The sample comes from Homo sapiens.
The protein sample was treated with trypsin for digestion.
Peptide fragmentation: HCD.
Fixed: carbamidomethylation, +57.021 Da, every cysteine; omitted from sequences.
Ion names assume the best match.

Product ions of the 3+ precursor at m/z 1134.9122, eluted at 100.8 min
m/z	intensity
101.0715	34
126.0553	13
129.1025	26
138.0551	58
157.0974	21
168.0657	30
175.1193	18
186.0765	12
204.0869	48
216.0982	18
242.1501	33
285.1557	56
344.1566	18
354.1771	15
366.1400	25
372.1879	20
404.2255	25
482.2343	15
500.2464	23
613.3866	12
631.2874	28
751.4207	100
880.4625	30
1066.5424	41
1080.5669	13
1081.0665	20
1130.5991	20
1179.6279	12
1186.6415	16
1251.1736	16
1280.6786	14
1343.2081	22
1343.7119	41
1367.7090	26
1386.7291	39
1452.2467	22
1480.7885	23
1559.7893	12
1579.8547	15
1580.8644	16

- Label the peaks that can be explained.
  175.1193 y(1) | 404.2255 y(3) | 751.4207 y(6) | 880.4625 y(7) | 1066.5424 y(8) | 1179.6279 y(9) | 1280.6786 y(10) | 1367.7090 y(11) | 1480.7885 y(12) | 1579.8547 y(13) | 1080.5669 y(18)^2 | 1186.6415 y(20)^2 | 1343.2081 y(23)^2 | 1386.7291 y(24)^2 | 1452.2467 y(25)^2 | 1559.7893 y(27)^2 | 157.0974 b(1) | 285.1557 b(2) | 372.1879 b(3) | 500.2464 b(4) | 631.2874 b(5) | 354.1771 b(3)-H2O | 482.2343 b(4)-H2O | 129.1025 a(1) | 216.0982 internal QS | 242.1501 internal QL | 344.1566 internal QSQ | 101.0715 immonium Q | 1081.0665 y(18)^2 13C | 1343.7119 y(23)^2 13C | 1580.8644 y(13) 13C

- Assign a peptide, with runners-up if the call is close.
  (carb)-LQSQMSGQQLVEQSHVVLSTLWEPHITQR, 99%

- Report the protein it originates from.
  Bifunctional coenzyme A synthase (COASY, Q13057), residues 515 to 543.